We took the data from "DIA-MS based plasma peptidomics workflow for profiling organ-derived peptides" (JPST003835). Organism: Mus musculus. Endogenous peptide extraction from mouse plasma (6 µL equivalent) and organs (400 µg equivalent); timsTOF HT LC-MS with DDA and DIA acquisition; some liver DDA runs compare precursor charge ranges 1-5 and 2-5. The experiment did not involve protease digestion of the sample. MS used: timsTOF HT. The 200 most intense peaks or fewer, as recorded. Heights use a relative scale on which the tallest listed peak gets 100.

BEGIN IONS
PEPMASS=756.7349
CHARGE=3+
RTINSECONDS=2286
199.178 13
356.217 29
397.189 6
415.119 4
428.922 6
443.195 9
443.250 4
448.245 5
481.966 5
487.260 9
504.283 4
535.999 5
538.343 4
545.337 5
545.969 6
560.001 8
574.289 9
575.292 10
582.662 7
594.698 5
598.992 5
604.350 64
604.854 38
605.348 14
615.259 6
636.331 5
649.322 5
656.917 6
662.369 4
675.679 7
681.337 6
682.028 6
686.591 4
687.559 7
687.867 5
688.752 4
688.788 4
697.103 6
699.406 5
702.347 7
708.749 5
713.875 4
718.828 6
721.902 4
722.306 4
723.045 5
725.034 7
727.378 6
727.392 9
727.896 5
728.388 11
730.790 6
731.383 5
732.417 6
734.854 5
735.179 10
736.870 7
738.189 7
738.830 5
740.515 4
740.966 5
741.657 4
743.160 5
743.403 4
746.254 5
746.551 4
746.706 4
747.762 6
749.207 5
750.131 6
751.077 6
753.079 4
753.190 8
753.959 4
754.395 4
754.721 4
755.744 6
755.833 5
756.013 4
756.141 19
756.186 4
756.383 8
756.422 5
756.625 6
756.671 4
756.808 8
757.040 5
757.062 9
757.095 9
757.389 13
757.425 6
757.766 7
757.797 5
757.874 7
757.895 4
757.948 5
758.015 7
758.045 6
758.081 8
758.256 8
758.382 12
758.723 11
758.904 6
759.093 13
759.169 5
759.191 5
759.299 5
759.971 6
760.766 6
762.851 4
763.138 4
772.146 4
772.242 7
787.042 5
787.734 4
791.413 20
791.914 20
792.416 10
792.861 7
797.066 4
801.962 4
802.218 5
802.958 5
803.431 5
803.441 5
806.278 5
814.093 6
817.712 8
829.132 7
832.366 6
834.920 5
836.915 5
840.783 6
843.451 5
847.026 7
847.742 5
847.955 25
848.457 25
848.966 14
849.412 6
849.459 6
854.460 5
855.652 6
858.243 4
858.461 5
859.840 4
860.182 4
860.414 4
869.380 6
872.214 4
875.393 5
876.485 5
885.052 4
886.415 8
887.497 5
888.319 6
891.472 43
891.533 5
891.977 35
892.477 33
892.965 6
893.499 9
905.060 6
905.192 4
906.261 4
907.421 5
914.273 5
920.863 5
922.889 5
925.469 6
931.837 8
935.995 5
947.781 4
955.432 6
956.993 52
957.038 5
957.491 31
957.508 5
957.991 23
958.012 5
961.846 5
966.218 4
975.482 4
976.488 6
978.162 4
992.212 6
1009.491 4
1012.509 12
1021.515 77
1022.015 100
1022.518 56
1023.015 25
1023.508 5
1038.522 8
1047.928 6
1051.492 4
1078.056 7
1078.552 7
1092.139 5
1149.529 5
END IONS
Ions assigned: 604.35 -> y9++; 727.38 -> y11++ +MD; 791.41 -> y12++ +Q; 847.96 -> y13++ +L; 891.47 -> y14++ +S; 956.99 -> y15++ +M; 1021.52 -> y16++ +E; 1078.06 -> y17++ +I; 356.22 -> b3 +LIE; 487.26 -> b4 +M; 574.29 -> b5 +S; 1012.51 -> y16-H2O++; 199.18 -> a2; 604.85 -> y9++ isotope; 791.91 -> y12++ isotope; 792.42 -> y12++ 2nd isotope; 848.46 -> y13++ isotope; 848.97 -> y13++ 2nd isotope; 891.98 -> y14++ isotope; 892.48 -> y14++ 2nd isotope; 957.49 -> y15++ isotope; 957.99 -> y15++ 2nd isotope; 1022.02 -> y16++ isotope; 1022.52 -> y16++ 2nd isotope; 1023.02 -> y16++ 3rd isotope; 1078.55 -> y17++ isotope
Putative peptide: LIEMSLQMDPEYRVRKFL (confidence 90%)
Mods: none | Error: +1.0 ppm | Matched intensity: 43% | Source protein: Vesicle-fusing ATPase (Nsf, P46460) | Protein positions: 713-730 | Taxon: Mus musculus | Observed mass: 2267.183 Da